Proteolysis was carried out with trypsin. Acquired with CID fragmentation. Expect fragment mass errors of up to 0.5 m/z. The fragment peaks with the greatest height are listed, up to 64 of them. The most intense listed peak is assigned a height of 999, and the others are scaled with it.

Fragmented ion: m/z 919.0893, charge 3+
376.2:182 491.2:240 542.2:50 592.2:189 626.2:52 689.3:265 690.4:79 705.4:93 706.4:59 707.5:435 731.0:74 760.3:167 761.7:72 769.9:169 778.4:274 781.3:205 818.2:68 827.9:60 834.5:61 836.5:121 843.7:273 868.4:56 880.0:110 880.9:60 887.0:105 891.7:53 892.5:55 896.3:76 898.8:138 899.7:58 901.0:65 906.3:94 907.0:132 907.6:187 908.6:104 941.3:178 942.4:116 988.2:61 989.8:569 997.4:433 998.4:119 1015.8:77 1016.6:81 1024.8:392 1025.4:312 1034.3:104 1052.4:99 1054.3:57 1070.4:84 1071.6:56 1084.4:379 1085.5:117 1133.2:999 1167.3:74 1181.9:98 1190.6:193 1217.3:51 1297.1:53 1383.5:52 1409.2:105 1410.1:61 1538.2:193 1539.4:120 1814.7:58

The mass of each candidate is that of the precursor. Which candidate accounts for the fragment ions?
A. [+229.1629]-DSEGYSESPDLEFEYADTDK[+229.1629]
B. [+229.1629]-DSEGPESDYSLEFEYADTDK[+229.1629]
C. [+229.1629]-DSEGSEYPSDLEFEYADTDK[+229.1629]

A. Matches among the b and y ions: 19 for A, 11 for B and 16 for C.

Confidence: 0.99
Peaks accounted for: 376.2 y1, 491.2 y2, 592.2 y3, 689.3 y4-H2O, 690.4 y4-H2O iso1, 705.4 b11^2, 707.5 y4, 760.3 y5-H2O, 769.9 b12^2, 778.4 y5, 781.3 b5, 834.5 b13-H2O^2, 836.5 y12^2, 843.7 b13^2, 868.4 b6, 880.0 y13^2, 898.8 b14-H2O^2, 907.6 b14^2, 941.3 y6, 942.4 y6 iso1, 988.2 y15^2, 989.8 b15^2, 997.4 b7, 998.4 b7 iso1, 1015.8 b16-H2O^2, 1024.8 b16^2, 1052.4 y7-H2O, 1070.4 y7, 1084.4 b8, 1085.5 b8 iso1, 1133.2 b18^2, 1190.6 b19^2, 1814.7 b14